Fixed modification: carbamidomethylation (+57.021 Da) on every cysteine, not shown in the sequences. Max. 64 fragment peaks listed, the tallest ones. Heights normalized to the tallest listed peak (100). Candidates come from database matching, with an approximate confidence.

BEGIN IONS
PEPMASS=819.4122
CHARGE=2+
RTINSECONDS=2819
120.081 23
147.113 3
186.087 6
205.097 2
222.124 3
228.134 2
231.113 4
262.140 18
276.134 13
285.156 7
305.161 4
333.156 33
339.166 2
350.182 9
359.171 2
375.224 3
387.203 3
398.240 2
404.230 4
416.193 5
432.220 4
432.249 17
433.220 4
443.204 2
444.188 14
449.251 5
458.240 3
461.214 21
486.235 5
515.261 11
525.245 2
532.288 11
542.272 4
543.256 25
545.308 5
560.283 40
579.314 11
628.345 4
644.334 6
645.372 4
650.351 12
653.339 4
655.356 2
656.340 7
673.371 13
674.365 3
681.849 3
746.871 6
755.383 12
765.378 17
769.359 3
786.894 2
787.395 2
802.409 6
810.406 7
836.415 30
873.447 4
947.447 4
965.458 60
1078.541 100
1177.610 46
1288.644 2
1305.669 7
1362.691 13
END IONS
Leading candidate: GAFGQVIEADAFGIDK [0.99]
Modifications: none
Elemental formula: C74H112N18O24
Backbone bonds with an ion: 14 of 15
Neutral mass: 1636.810 Da
Ions assigned:
ion	m/z
imm. F	120.081
y1	147.113
int. GQ	186.087
int. FG	205.097
int. QV	228.134
y2	262.140
b3	276.134
int. GQV	285.156
a4	305.161
b4	333.156
y3	375.224
int. GQVI	398.240
y4	432.249
a5	433.220
b5-H2O	443.204
b5-NH3	444.188
b5	461.214
a6	532.288
b6-H2O	542.272
b6-NH3	543.256
b6	560.283
y5	579.314
y12-H2O++	644.334
a7	645.372
y6	650.351
y12++	653.339
b7-H2O	655.356
b7-NH3	656.340
b7	673.371
y13++	681.849
y14-NH3++	746.871
y14++	755.383
y7	765.378
b8	802.409
prec-H2O++	810.406
y8	836.415
b9	873.447
y9-H2O	947.447
y9	965.458
y10	1078.541
y11	1177.610
y12-NH3	1288.644
y12	1305.669
y13	1362.691

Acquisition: Sample details: run type: standard. The experiment used HCD for fragmentation. These are synthetic peptides, not a digest.